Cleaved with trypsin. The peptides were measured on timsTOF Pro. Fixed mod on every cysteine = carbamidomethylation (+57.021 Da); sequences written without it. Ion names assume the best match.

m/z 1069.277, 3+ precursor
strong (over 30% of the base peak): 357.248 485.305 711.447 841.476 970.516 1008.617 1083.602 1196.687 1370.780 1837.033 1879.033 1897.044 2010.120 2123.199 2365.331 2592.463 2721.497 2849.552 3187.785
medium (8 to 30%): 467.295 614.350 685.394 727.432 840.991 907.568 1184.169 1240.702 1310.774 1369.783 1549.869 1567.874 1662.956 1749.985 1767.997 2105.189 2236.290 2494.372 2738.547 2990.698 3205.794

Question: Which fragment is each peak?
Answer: 357.248 [y3 +PLK]; 485.305 [y4 +Q]; 614.350 [y5 +E]; 727.432 [y6 +I]; 841.476 [y7 +N]; 970.516 [y8 +E]; 1083.602 [y9 +I]; 1196.687 [y10 +I]; 1837.033 [y16]; 711.447 [b6]; 907.568 [b8 +PV]; 1008.617 [b9 +T]; 1369.783 [b12 +PYT]; 685.394 [b12 2+]; 1567.874 [b14 +PT]; 840.991 [b15 2+ +L]; 1767.997 [b16 +S]; 1897.044 [b17 +E]; 2010.120 [b18 +L]; 2123.199 [b19 +I]; 2236.290 [b20 +I]; 2365.331 [b21 +E]; 2592.463 [b23 +NI]; 2721.497 [b24 +E]; 2849.552 [b25 +Q]; 467.295 [y4-H2O]; 1549.869 [b14-H2O]; 1662.956 [b15-H2O]; 1749.985 [b16-H2O]; 1879.033 [b17-H2O]; 2105.189 [b19-H2O]; 3205.794 [parent]; 1370.780 [b12 isotope]

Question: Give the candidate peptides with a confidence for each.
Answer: TVQLLRPVTPYTPTLSELIIENIEQPLK
P(correct): 0.99
Also possible: none